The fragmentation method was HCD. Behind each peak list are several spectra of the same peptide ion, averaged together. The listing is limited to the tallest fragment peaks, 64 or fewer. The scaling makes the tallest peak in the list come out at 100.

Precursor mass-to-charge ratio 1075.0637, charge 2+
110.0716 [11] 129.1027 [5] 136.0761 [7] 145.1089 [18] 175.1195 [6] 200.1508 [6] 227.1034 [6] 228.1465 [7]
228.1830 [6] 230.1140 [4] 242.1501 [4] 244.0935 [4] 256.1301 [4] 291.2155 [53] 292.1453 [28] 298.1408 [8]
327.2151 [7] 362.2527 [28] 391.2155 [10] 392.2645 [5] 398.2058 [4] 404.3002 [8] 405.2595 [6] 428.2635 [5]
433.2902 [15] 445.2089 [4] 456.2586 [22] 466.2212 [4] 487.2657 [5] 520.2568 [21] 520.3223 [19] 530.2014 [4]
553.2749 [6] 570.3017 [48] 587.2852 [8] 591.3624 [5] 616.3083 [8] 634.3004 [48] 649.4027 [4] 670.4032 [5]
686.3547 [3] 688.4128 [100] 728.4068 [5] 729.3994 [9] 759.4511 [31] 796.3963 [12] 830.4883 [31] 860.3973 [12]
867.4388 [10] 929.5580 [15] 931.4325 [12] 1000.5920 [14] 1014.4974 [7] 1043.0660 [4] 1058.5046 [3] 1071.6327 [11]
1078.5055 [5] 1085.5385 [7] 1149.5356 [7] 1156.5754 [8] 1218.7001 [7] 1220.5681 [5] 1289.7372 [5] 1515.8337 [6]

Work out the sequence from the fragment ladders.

Precursor record: m/z 1075.0637 | charge 2+ | neutral mass 2148.113 Da.

y series read C-terminus first; origin at water plus a proton (19.018):
y1 291.2155: +272.1977 = K(+144.10)
y2 362.2527: +71.0372 = A
y3 433.2902: +71.0375 = A
y4 520.3223: +87.0321 = S
y5 591.3624: +71.0401 = A
y6 688.4128: +97.0504 = P
y7 759.4511: +71.0383 = A
y8 830.4883: +71.0372 = A
y9 929.5580: +99.0697 = V
y10 1000.5920: +71.0340 = A
y11 1071.6327: +71.0407 = A
y12 1218.7001: +147.0674 = F
y13 1289.7372: +71.0371 = A
y15 1515.8337: +226.0965 = a gap that may be E + P (this step gives no order)
From: last y ion; to: whole peptide (MH+); difference: 633.29 = an unresolved gap

From a start of one proton (1.007), the b ions read from the N-terminal end:
b1 292.1453: +291.1380 = M(+15.99) with the terminal +144.10
b2 391.2155: +99.0702 = V
b3 520.2568: +129.0413 = E
b4 634.3004: +114.0436 = N
b6 860.3973: +226.0969 = a gap that may be E + P (this step gives no order)
b7 931.4325: +71.0352 = A
b8 1078.5055: +147.0730 = F
b9 1149.5356: +71.0301 = A
b10 1220.5681: +71.0325 = A

Sequence with mass gaps: [iTRAQ4plex]-M[Oxidation]VEN{226.0969}AFAAVAAPASAAK[iTRAQ4plex].

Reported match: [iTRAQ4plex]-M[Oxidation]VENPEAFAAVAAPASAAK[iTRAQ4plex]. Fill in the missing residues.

226.0969 = PE (calculated 226.095)
Calculated mass 2148.113 Da; observed 2148.113 Da.

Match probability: 99%
Annotated peaks:
688.41 y6
291.22 y1
634.30 b4
570.30 b4-CH4SO
759.45 y7
830.49 y8
292.15 b1
362.25 y2
456.26 b3-CH4SO
520.26 b3
520.32 y4
145.11 intact tag
433.29 y3
929.56 y9
1000.59 y10
931.43 b7
860.40 b6
796.40 b6-CH4SO
1071.63 y11
391.22 b2
867.44 b7-CH4SO
298.14 PEA internal
1156.58 b10-CH4SO
587.29 PEAFAA internal
327.22 b2-CH4SO
1218.70 y12
1014.50 b8-CH4SO
1149.54 b9
1085.54 b9-CH4SO
227.10 PE internal
1515.83 y15
670.40 y6-H2O
1289.74 y13
1220.57 b10
591.36 y5
1078.51 b8
398.21 PASAA internal
256.13 PAS internal
244.09 EN internal
445.21 PEAF internal
230.11 ASA internal
242.15 AAV internal
1043.07 prec-CH4SO++